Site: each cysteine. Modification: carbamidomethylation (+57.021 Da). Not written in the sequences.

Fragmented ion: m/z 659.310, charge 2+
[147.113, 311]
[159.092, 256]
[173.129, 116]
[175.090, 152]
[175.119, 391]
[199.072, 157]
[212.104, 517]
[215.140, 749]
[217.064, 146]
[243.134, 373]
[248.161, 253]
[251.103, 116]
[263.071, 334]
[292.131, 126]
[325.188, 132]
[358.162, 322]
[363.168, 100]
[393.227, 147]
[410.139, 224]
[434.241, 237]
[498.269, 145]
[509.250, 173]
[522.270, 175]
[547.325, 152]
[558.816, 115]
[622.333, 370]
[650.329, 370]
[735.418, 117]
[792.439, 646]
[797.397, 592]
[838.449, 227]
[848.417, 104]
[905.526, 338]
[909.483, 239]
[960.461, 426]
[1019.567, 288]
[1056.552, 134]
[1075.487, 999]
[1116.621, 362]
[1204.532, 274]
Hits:
1. LEDYFQEFAR: confident, 99%
Chemical formula: C61H84N14O19
Explained intensity: 42%
Bonds covered: 8 of 9
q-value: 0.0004
Measured neutral mass: 1316.605 Da
Order taken from the database: F8-A9
Ion assignments: y8 = 1075.49, a2 = 215.14, y6 = 797.40, y7 = 960.46, y1 = 175.12, b2 = 243.13, y5 = 650.33, b3 = 358.16, y9 = 1204.53, y4 = 522.27, y3 = 393.23
Probable second peptide in the scan: AMPNLGIIYGNR [z=2] - y4 = 509.25, y5 = 622.33, y6 = 735.42, y7 = 792.44, y8 = 905.53, y9 = 1019.57, y10 = 1116.62

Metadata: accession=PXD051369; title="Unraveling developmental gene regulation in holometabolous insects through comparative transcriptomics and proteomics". Sample origin: Bombyx mori. Recorded for this sample: material: whole animal; time: pupa, day 3 post-pupation; stage: pupa. Cleaved with trypsin. Recorded with HCD fragmentation (instrument: Orbitrap Exploris 480).